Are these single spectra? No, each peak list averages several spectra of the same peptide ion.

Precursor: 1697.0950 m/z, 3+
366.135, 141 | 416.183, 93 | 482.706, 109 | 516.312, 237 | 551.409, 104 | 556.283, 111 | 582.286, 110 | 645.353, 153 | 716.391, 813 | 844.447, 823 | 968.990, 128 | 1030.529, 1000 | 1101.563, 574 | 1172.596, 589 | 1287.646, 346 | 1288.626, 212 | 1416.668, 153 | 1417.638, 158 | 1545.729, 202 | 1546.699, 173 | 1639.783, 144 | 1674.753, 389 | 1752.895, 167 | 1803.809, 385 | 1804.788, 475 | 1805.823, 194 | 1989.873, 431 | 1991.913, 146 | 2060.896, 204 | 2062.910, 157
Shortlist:
#1 LAATQDMPFIHQSSELGDLDTWQENSNAWEEEEDAAWQAEEVLR, 90%
PTMs: none
Formula: C220H322N58O80S
Monoisotopic mass: 5088.2632 Da
Explained intensity: 71%
Backbone bonds with an ion: 12 of 43
Protein match: Receptor-binding cancer antigen expressed on SiSo cells (Ebag9, Q9D0V7)
Order not shown by the fragments: L1-N27, E33-D34, E41-R44
Fragment matches: y_8 (1030.53), y_7 (844.45), y_6 (716.39), y_10 (1172.60), y_9 (1101.56), y_15 isotope (1804.79), y_16 (1989.87), y_14 (1674.75), y_15 (1803.81), y_4 (516.31), y_17 (2060.90), y_12 (1416.67), y_5 (645.35), b_6-H2O (582.29)

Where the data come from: Derived from Mus musculus. MS2 fragmentation method: HCD.